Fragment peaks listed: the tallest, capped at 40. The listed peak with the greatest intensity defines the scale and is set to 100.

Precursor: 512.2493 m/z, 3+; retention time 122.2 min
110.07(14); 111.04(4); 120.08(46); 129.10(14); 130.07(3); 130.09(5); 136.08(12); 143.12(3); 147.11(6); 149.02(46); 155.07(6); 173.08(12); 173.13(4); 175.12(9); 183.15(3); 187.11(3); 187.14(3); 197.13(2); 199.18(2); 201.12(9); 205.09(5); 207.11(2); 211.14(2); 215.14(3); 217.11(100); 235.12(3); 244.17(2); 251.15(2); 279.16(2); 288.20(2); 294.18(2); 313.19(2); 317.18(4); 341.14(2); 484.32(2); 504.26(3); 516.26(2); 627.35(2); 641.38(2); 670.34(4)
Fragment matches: y1 +K 147.11 | y2 +F 294.18 | y5 +PHL 641.38 | y1-H2O 129.10 | y1-NH3 130.09 | int PEN 341.14 | imm. H 110.07 | imm. F 120.08
Candidates:
  DGFFSPENPHLFK - 90%
PTMs: none
Chemical formula: C73H99N17O20
Theoretical neutral mass: 1533.7252 Da
Mass error: +0.5 ppm
Cleavages seen: 3 of 12
Protein: Alpha-1,4 glucan phosphorylase (A0A3Q0KNL7)
Species: Schistosoma mansoni
Order taken from the database: D1-N8, P9-L11

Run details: This sample is of Schistosoma mansoni origin. Recorded for this sample: material: male posterior third (back end); time: adult, 45 days after mouse infection; sex: male. Proteolysis was carried out with trypsin.